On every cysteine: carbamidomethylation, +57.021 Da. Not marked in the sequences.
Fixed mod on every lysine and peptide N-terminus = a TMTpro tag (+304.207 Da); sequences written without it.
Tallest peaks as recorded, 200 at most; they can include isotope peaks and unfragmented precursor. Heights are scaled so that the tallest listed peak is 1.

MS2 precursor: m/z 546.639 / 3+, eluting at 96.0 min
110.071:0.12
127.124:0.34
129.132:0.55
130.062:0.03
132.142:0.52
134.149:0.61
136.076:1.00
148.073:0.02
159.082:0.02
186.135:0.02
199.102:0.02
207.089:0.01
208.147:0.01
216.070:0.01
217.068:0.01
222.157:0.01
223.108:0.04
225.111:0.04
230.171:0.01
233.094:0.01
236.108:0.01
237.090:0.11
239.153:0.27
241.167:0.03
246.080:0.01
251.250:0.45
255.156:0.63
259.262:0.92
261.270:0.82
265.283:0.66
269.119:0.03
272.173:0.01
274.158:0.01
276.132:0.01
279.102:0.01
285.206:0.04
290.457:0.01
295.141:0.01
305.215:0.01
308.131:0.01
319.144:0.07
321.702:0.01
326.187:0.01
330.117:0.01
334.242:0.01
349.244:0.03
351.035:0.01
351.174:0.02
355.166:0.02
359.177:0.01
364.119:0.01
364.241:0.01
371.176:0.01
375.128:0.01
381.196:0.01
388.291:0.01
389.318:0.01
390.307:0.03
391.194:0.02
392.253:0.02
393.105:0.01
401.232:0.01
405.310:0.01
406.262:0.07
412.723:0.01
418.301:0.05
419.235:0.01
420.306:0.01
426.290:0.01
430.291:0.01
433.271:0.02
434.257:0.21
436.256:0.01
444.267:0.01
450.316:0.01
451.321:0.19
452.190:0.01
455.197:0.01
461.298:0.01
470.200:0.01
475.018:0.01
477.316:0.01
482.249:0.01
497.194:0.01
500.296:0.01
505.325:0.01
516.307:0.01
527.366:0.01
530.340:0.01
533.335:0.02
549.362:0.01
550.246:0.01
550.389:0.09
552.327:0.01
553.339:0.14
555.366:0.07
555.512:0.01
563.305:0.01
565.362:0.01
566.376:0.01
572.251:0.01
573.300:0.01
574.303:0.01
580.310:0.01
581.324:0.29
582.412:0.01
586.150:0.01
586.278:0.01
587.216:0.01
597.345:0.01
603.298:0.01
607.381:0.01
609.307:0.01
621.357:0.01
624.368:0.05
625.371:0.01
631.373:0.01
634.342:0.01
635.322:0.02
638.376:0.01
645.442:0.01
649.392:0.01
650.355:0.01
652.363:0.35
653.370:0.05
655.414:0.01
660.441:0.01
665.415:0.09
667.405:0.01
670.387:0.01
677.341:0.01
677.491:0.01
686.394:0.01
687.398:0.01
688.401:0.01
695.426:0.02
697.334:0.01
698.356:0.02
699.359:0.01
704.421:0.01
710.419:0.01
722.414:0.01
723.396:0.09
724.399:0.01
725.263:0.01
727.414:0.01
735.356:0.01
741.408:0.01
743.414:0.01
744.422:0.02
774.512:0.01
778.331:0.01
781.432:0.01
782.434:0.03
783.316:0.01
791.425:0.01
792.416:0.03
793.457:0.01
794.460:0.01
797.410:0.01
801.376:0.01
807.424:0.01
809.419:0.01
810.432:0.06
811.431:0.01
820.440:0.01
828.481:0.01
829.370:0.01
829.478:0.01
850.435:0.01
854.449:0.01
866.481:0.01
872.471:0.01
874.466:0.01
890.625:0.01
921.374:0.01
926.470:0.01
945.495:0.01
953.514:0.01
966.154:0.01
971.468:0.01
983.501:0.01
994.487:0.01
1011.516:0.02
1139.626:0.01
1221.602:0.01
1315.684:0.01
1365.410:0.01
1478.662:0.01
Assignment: EFAASYDVK (99%)
Mods: only the fixed ones
Elemental formula: C63[13C]14H118N12[15N]4O22
Calculated monoisotopic mass: 1636.8958 Da
Intensity explained: 45%
Backbone bonds with an ion: 8 of 8
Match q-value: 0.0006
Observed mass: 1636.895 Da
Residues whose order the peaks leave open: none
Marked peaks: 127.124 = tag reporter; 129.132 = tag reporter; 132.142 = tag reporter; 134.149 = tag reporter; 136.076 = imm(Y); 305.215 = whole tag; 406.262 = a1; 434.257 = b1; 451.321 = y1; 550.389 = y2; 581.324 = b2; 624.368 = a3; 625.371 = a3 isotope; 652.363 = b3; 653.370 = b3 isotope; 665.415 = y3; 723.396 = b4; 724.399 = b4 isotope; 782.434 = a5; 792.416 = b5-H2O; 810.432 = b5; 811.431 = b5 isotope; 828.481 = y4; 829.478 = y4 isotope

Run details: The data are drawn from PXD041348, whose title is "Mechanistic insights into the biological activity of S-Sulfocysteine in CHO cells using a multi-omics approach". Species sampled: Cricetulus griseus. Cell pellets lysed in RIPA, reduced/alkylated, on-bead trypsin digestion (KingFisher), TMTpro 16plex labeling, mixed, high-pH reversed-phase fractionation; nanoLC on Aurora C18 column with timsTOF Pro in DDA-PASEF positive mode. Sample details: run type: fraction series; strain: CHO-K1 GS; material: cells; extract: tryptic peptides, high pH reversed-phase fraction; fraction: fraction 2. Peptides were generated by digestion with trypsin. MS/MS acquired on timsTOF Pro.